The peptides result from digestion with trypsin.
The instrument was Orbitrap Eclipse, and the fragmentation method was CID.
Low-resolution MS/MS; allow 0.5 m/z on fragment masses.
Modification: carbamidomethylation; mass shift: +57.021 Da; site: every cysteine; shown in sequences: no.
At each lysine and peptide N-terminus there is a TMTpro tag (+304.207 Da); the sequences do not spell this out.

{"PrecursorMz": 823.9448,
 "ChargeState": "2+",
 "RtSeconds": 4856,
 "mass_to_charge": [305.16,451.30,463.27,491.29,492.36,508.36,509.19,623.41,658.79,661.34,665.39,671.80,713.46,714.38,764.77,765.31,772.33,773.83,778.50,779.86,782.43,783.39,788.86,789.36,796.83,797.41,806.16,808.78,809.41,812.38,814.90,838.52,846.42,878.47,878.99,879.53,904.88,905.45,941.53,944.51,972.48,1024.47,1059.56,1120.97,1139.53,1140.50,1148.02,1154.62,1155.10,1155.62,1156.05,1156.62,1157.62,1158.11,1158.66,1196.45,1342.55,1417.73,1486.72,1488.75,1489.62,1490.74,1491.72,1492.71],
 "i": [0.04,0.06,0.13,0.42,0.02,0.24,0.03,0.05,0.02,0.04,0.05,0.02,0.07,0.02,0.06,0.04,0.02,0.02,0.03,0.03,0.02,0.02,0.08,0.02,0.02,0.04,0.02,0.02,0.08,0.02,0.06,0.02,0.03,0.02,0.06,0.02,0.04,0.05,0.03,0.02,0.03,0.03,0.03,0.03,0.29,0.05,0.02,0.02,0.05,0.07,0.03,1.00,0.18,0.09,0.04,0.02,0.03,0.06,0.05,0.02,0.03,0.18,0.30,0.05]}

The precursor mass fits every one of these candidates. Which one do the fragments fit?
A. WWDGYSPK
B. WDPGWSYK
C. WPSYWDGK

Choice C (WPSYWDGK).

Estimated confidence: 99%
Fragment ions:
451.30	y1
463.27	a1
491.29	b1
492.36	b1 M+1
508.36	y2
509.19	y2 M+1
623.41	y3
809.41	y4
814.90	precursor-H2O^2+
838.52	b4
972.48	y5
1024.47	b5
1059.56	y6
1139.53	b6
1140.50	b6 M+1
1156.62	y7
1157.62	y7 M+1
1196.45	b7